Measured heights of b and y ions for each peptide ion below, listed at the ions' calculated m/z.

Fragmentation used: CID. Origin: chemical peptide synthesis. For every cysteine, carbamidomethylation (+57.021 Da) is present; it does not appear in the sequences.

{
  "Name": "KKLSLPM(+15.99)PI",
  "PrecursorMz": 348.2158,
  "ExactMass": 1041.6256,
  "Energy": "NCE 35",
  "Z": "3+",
  "masses": [129.102,132.102,229.155,229.160,257.197,285.702,370.281,376.190,407.746,456.273,473.243,570.397,586.327,667.450,673.359,814.486],
  "heights": [1,2,41,41,1,8,1,4,100,29,10,1,1,1,1,1],
  "assignment": ["b2^2+","y1","y2","b4^2+","b2","b5^2+","b3","y3","b7^2+","b8^2+","y4","b5","y5","b6","y6","b7"]
}

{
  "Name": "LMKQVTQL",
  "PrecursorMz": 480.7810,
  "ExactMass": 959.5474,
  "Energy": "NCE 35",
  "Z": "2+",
  "masses": [245.132,251.146,260.160,300.681,351.204,358.719,361.208,373.227,415.234,424.239,460.277,501.285,588.335,600.354,701.401,716.430,829.460,847.471],
  "heights": [23,1,16,1,3,1,38,5,57,8,3,7,12,51,36,100,16,12],
  "assignment": ["b2","b4^2+","y2","b5^2+","b6^2+","y6^2+","y3","b3","b7^2+","y7^2+","y4","b4","y5","b5","b6","y6","b7","y7"]
}

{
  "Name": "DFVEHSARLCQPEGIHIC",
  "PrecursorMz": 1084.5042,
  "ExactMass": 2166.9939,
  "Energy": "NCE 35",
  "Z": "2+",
  "masses": [362.171,429.191,491.214,528.267,542.276,557.244,599.297,608.282,628.273,672.312,715.305,720.838,727.356,728.340,770.872,785.359,786.342,813.870,825.392,839.401,870.412,903.922,938.942,942.443,953.451,953.457,995.484,1026.991,1055.527],
  "heights": [1,9,1,1,1,1,7,1,3,2,2,4,1,1,1,2,1,14,21,10,22,5,100,6,5,5,47,41,6],
  "assignment": ["b3","y3","b4","b9^2+","y4","y9^2+","y5","b10^2+","b5","b11^2+","b6","b12^2+","y12^2+","y6","y13^2+","b13^2+","b7","b14^2+","y7","y14^2+","b15^2+","y15^2+","b16^2+","b8","y8","y16^2+","b17^2+","y17^2+","b9"]
}

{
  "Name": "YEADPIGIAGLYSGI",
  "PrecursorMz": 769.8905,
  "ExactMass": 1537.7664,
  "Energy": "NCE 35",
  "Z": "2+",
  "masses": [276.155,293.113,364.150,439.219,479.177,552.303,576.230,609.324,680.361,689.314,746.336,793.445,850.467,859.420,930.457,987.478,1060.604,1100.562,1175.631,1246.668,1263.626,1350.658,1375.710,1407.679],
  "heights": [1,1,1,8,3,1,1,7,95,8,6,2,9,100,10,1,8,7,1,1,5,1,1,1],
  "assignment": ["y3","b2","b3","y4","b4","y5","b5","y6","y7","b6","b7","y8","y9","b8","b9","b10","y11","b11","y12","y13","b12","b13","y14","b14"]
}

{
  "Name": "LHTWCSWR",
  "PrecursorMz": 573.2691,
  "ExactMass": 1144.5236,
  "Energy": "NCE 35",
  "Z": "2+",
  "masses": [175.119,251.150,352.198,361.198,393.174,448.198,448.230,486.213,516.727,538.277,608.261,698.308,785.340,794.340,895.388,971.419,1032.447],
  "heights": [2,56,12,23,1,5,5,2,19,9,9,3,1,35,100,2,1],
  "assignment": ["y1","b2","b3","y2","b6^2+","y6^2+","y3","b7^2+","y7^2+","b4","y4","b5","b6","y5","y6","b7","y7"]
}

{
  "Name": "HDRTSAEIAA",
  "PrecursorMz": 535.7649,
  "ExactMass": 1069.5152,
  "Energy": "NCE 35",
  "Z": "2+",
  "masses": [161.092,253.093,274.176,299.141,334.659,399.180,403.219,409.194,455.723,467.235,474.256,491.241,510.242,561.288,597.274,662.336,668.311,797.354,818.437,910.438,933.464,981.475],
  "heights": [1,2,1,1,1,17,1,1,48,1,1,100,1,1,1,1,1,10,3,6,1,1],
  "assignment": ["y2","b2","y3","b5^2+","b6^2+","b7^2+","y4","b3","b8^2+","y9^2+","y5","b9^2+","b4","y6","b5","y7","b6","b7","y8","b8","y9","b9"]
}